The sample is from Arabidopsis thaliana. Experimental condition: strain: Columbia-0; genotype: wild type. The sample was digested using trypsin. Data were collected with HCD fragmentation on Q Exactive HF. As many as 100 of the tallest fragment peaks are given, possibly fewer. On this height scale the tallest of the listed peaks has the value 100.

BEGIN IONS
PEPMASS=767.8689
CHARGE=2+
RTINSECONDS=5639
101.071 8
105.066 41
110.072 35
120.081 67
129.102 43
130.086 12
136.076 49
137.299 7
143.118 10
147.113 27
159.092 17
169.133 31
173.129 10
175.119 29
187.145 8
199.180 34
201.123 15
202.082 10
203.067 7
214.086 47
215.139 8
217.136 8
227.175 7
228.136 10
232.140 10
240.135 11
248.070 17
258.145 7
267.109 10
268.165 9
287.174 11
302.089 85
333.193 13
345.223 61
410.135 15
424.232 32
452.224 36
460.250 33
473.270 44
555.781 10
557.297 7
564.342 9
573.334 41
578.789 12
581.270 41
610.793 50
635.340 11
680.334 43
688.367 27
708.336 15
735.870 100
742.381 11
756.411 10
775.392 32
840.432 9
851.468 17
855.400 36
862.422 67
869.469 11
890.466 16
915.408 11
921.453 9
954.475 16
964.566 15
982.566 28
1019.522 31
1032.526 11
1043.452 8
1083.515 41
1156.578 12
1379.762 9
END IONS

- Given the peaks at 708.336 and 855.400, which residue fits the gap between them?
  The observed gap, 147.064, agrees with the residue mass of phenylalanine (F), 147.068.

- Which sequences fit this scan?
  GGSLHEVFSELM[+15.9949]GR
Est. probability: 99%

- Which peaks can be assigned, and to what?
  p-CH4SO 2+ 735.870
F immonium 120.081
y10 2+ 610.793
b7 680.334
y9 1083.515
b6 581.270
b5 452.224
y7 855.400
H immonium 110.072
a5 424.232
y9-CH4SO 1019.522
y1 175.119
y8 954.475
y6 708.336
b11 1156.578
b11 2+ 578.789
internal-GSL-H2O 240.135
y2 232.140
b3 202.082
internal-GSL 258.145

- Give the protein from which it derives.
  Pyruvate dehydrogenase E1 component subunit alpha-1, mitochondrial (E1 ALPHA, P52901), residues 126 to 139; it is shared, with other genes numbering 2.

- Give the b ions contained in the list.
  b3, b5, b6, b7 and b11.

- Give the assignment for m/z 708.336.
  Ion: y6. m/z: 708.336. Corresponds to the last 6 residues (SELMGR), charge 1+.